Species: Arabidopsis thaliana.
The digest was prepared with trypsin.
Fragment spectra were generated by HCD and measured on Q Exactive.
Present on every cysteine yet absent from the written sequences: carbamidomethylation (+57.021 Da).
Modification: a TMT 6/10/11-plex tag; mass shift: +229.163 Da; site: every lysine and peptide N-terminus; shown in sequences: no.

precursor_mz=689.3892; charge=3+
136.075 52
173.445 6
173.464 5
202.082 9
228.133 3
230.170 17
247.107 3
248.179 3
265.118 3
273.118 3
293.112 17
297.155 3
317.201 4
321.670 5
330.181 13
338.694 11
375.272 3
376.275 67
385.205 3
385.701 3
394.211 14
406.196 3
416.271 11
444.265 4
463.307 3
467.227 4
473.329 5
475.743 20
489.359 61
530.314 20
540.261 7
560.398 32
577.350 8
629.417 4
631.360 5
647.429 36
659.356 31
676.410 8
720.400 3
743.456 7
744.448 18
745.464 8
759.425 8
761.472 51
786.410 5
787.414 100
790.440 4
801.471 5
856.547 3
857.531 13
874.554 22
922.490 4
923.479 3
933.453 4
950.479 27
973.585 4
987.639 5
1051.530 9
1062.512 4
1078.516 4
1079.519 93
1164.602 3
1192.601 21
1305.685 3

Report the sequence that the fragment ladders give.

The precursor ion at m/z 689.3892 carries charge 3+, so its neutral mass is 2065.146 Da.

y series, C-terminal residue first, counted from water plus a proton (19.018):
y1 376.275: +357.257 = K(+229.16)
y2 489.359: +113.084 = L/I
y3 560.398: +71.039 = A
y4 647.429: +87.031 = S
y5 761.472: +114.043 = N
y6 874.554: +113.082 = L/I
y7 987.639: +113.085 = L/I
Last y ion to MH+: 1078.51 = unidentified residues

b ladder, read from the N-terminal end, beginning with a proton (1.007):
b1 317.201: +316.194 = S with the terminal +229.16
b2 416.271: +99.070 = V
b3 530.314: +114.043 = N
b4 659.356: +129.042 = E
b5 787.414: +128.058 = Q
b6 950.479: +163.065 = Y
b7 1079.519: +129.040 = E
b8 1192.601: +113.082 = L/I
b9 1305.685: +113.084 = L/I

Peptide match SVNEQYEILNSAIK; calc. mass 2065.146 Da. These steps cannot tell L from I.

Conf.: firm
Annotated peaks:
ion	m/z
y1	376.275
y2	489.359
y3	560.398
y4	647.429
y5	761.472
y6	874.554
y7	987.639
b1	317.201
b2	416.271
b3	530.314
b4	659.356
b5	787.414
b6	950.479
b7	1079.519
b8	1192.601
b9	1305.685
y4-H2O	629.417
y5-H2O	743.456
y5-NH3	744.448
y6-H2O	856.547
y6-NH3	857.531
b6-NH3	933.453
a4	631.360
a7	1051.530
a8	1164.602
int(NS)	202.082
int(LN)	228.133
int(YE-CO)	265.118
int(NSA)	273.118
int(YE)	293.112
int(YEI)	406.196
Y immonium	136.075
whole tag	230.170